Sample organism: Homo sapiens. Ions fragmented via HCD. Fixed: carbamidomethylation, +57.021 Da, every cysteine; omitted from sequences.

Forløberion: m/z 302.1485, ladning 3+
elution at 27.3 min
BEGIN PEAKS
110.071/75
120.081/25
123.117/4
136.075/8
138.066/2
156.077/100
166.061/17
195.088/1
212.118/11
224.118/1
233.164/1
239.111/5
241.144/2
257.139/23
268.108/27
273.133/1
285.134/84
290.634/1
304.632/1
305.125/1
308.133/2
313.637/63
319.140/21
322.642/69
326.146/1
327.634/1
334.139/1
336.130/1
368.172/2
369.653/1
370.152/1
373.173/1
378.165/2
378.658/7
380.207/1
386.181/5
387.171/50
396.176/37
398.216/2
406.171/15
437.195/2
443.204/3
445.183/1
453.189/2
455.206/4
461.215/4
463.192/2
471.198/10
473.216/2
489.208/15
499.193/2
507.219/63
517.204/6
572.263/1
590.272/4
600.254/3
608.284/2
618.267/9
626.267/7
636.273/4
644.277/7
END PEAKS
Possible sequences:
- LFHTSYH (almost certain, 99%)
Molecular formula: C43H57N11O11
Calculated mass: 903.4239 Da
Precursor mass error: -0.3 ppm
Matched intensity: 82%
Cleavages seen: 6 of 6
From protein: GPI-anchor transamidase component PIGT (PIGT, Q969N2)
Residues: 210-216
Organism: Homo sapiens
Annotation:
BEGIN PEAKS
110.071/75 "H immonium"
120.081/25 "F immonium"
123.117/4 "?"
136.075/8 "Y immonium"
138.066/2 "y(1)-H2O"
156.077/100 "y(1)"
166.061/17 "?"
195.088/1 "?"
212.118/11 "?"
224.118/1 "?"
233.164/1 "a(2)"
239.111/5 "?"
241.144/2 "?"
257.139/23 "int(FH-CO)"
268.108/27 "?"
273.133/1 "?"
285.134/84 "int(FH)"
290.634/1 "?"
304.632/1 "?"
305.125/1 "?"
308.133/2 "int(HTS-H2O)"
313.637/63 "y(5)-H2O²⁺"
319.140/21 "y(2)"
322.642/69 "y(5)²⁺"
326.146/1 "int(HTS)"
327.634/1 "?"
334.139/1 "?"
336.130/1 "?"
368.172/2 "int(FHT-H2O)"
369.653/1 "?"
370.152/1 "?"
373.173/1 "?"
378.165/2 "?"
378.658/7 "?"
380.207/1 "b(3)-H2O"
386.181/5 "int(FHT)"
387.171/50 "y(6)-H2O²⁺"
396.176/37 "y(6)²⁺"
398.216/2 "b(3)"
406.171/15 "y(3)"
437.195/2 "?"
443.204/3 "?"
445.183/1 "?"
453.189/2 "?"
455.206/4 "?"
461.215/4 "?"
463.192/2 "?"
471.198/10 "?"
473.216/2 "int(FHTS)"
489.208/15 "y(4)-H2O"
499.193/2 "?"
507.219/63 "y(4)"
517.204/6 "?"
572.263/1 "?"
590.272/4 "?"
600.254/3 "?"
608.284/2 "?"
618.267/9 "?"
626.267/7 "y(5)-H2O"
636.273/4 "?"
644.277/7 "y(5)"
END PEAKS